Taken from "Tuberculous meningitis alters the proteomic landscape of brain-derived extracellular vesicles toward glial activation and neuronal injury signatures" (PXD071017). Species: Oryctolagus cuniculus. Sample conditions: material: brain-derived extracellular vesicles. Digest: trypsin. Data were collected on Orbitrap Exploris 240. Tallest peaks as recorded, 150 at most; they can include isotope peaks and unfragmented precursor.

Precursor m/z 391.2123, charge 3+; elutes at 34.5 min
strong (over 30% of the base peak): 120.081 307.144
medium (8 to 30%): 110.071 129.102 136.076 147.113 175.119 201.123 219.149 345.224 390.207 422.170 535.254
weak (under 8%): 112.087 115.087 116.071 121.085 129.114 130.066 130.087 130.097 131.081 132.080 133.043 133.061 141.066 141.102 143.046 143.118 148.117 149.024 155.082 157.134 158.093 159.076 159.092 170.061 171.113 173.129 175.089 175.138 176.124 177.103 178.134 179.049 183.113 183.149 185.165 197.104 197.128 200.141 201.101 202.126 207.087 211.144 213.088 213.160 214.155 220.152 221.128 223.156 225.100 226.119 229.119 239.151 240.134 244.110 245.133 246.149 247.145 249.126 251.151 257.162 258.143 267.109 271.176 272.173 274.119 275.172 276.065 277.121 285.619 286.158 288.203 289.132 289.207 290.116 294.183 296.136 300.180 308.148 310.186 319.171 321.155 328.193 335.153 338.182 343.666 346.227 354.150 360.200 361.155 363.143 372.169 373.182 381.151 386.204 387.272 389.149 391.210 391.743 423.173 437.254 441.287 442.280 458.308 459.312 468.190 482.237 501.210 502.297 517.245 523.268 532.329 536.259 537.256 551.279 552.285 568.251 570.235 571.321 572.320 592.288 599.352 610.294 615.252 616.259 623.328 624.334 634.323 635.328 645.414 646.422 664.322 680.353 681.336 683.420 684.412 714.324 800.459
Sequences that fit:
#1 FSHENVIGIR: near certain, 99%
Molecular formula: C52H82N16O15; Precursor mass error: +0.4 ppm; Explained intensity: 36%; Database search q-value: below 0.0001; Taxon: Oryctolagus cuniculus
What each peak is:
| m/z | ion |
|---|---|
| 110.071 | Imm-H |
| 112.087 | Imm-R-NH3 |
| 120.081 | Imm-F |
| 121.085 | Imm-F iso1 |
| 129.114 | Imm-R |
| 158.093 | y1-NH3 |
| 175.119 | y1 |
| 176.124 | y1 iso1 |
| 271.176 | y2-NH3 |
| 288.203 | y2 |
| 289.207 | y2 iso1 |
| 328.193 | y3-NH3 |
| 345.224 | y3 |
| 346.227 | y3 iso1 |
| 363.143 | internal HEN-H2O |
| 372.169 | b3 |
| 381.151 | internal HEN |
| 391.210 | parent+++ |
| 441.287 | y4-NH3 |
| 458.308 | y4 |
| 459.312 | y4 iso1 |
| 501.210 | b4 |
| 615.252 | b5 |
| 616.259 | b5 iso1 |
| 714.324 | b6 |
| 800.459 | y7 |